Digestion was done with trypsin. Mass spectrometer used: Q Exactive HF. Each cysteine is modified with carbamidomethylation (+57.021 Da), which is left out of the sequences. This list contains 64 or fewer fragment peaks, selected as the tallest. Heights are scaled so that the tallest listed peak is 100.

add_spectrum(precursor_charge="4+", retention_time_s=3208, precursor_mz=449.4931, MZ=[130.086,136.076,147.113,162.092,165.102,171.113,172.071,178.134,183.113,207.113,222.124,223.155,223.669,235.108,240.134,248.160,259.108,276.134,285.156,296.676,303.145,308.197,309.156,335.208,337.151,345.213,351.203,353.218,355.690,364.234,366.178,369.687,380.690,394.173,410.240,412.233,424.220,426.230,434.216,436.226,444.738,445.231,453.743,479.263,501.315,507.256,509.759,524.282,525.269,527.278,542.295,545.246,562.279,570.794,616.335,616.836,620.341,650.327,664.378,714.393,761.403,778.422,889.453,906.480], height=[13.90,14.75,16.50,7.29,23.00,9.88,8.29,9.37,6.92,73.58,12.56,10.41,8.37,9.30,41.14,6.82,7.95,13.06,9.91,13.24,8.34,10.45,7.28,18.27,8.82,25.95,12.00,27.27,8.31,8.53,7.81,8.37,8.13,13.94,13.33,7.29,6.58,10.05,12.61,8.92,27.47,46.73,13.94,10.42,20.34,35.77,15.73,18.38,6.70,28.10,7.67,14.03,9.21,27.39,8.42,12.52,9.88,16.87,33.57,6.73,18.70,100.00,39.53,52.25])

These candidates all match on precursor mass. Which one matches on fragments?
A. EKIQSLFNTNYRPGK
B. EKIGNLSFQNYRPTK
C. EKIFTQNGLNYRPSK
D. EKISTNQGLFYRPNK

Candidate B, EKIGNLSFQNYRPTK. b and y ion matches: 2 for A, 11 for B, 1 for C and 1 for D.

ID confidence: confident, 99%
Assignments:
y1-NH3: 130.086
imm Y: 136.076
y1: 147.113
internal IG: 171.113
internal GN: 172.071
internal SF-CO: 207.113
internal SF: 235.108
b2-H2O: 240.134
y2: 248.160
internal FQ: 276.134
internal IGN: 285.156
y3: 345.213
b3-H2O: 353.218
b4-H2O: 410.240
internal NYR: 434.216
y7-H2O^2+: 444.738
y7^2+: 453.743
y4: 501.315
b5-H2O: 524.282
b5-NH3: 525.269
y8^2+: 527.278
b5: 542.295
y9-NH3^2+: 562.279
y9^2+: 570.794
y5: 664.378
y6: 778.422
y7-NH3: 889.453
y7: 906.480